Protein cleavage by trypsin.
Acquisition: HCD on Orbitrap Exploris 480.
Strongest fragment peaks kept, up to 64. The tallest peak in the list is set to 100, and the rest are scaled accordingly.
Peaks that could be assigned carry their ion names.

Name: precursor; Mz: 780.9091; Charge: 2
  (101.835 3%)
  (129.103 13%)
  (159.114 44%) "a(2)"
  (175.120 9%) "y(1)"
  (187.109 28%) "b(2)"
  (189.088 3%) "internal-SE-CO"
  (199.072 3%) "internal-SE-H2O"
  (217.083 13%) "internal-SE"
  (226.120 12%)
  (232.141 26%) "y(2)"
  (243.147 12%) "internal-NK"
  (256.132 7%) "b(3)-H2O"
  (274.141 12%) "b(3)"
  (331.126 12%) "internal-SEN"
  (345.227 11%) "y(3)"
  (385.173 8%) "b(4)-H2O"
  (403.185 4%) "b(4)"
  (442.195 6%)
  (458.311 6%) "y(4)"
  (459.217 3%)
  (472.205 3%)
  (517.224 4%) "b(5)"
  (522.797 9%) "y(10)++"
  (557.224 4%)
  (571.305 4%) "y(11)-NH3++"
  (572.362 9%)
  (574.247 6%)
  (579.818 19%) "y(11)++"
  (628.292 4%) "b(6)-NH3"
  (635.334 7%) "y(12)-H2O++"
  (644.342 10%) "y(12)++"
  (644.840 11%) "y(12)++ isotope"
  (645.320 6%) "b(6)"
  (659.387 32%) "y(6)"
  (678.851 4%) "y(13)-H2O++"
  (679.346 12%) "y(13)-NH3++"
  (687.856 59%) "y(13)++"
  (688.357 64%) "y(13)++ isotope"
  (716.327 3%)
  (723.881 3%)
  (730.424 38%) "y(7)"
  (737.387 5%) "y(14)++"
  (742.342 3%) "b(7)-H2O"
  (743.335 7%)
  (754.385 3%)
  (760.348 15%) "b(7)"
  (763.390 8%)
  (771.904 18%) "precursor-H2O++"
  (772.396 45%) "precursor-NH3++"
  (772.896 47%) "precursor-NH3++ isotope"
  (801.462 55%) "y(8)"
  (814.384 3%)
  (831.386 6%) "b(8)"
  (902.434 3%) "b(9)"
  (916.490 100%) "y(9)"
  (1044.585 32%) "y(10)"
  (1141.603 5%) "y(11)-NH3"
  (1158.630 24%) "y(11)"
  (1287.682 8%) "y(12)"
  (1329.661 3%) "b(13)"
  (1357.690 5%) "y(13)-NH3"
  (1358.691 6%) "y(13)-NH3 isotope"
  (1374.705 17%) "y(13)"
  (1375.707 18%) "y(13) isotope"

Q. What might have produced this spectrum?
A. SVSENKDAASNLIGR
ID confidence: 0.99

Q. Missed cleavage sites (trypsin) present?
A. The missed-cleavage count is 1, with no cut after K6.